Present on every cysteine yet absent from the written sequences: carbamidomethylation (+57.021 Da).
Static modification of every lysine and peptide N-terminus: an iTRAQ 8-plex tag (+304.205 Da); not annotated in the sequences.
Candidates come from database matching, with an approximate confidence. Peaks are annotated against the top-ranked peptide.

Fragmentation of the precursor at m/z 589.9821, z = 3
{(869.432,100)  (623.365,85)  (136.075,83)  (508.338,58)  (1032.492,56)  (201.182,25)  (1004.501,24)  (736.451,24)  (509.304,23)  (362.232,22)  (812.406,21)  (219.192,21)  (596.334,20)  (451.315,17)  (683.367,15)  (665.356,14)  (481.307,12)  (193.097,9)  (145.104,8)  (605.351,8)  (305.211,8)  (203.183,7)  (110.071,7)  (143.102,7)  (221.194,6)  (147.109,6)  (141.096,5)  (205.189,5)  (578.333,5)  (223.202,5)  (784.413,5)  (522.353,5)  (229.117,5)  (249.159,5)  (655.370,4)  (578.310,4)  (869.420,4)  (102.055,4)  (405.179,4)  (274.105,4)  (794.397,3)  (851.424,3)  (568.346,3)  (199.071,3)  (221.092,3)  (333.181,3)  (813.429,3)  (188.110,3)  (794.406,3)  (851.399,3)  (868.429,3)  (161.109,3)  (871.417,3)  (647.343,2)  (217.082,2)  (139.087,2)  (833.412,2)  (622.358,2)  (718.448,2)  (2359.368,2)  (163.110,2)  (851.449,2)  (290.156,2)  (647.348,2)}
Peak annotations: b6+ at 869.432, y3+ at 623.365, immonium Y at 136.075, y2+ at 508.338, b7+ at 1032.492, a7+ at 1004.501, y4+ at 736.451, b2+ at 509.304, b1+ at 362.232, b5+ at 812.406, b3+ at 596.334, y1+ at 451.315, b4+ at 683.367, b4-H2O+ at 665.356, a2+ at 481.307, internal GY-CO at 193.097, y3-H2O+ at 605.351, tag ion at 305.211, b3-H2O+ at 578.333, a5+ at 784.413, internal ID at 229.117, a4+ at 655.370, immonium E at 102.055, internal SEG at 274.105, b5-H2O+ at 794.397, b6-H2O+ at 851.424, a3+ at 568.346, internal SE-H2O at 199.071, internal GY at 221.092, internal SE at 217.082, y4-H2O+ at 718.448
Proposed sequence: GFSSEGYIDGK
How sure: 99%
Close rivals: none found
Mods: only the fixed ones | Molecular formula: C65[13C]14H122N18[15N]2O25 | Theoretical neutral mass: 1766.9300 Da | Precursor mass error: -3.1 ppm | Matched intensity: 80% | Bond coverage: 10 of 10

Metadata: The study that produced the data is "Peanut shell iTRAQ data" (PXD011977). Source species: Arachis hypogaea. The sample: run type: fraction series; material: shell; extract: high-pH reversed-phase peptide fraction; itraq channels: mixed treatment conditions. Cleaved with trypsin. What were the spectra measured on? TripleTOF 5600.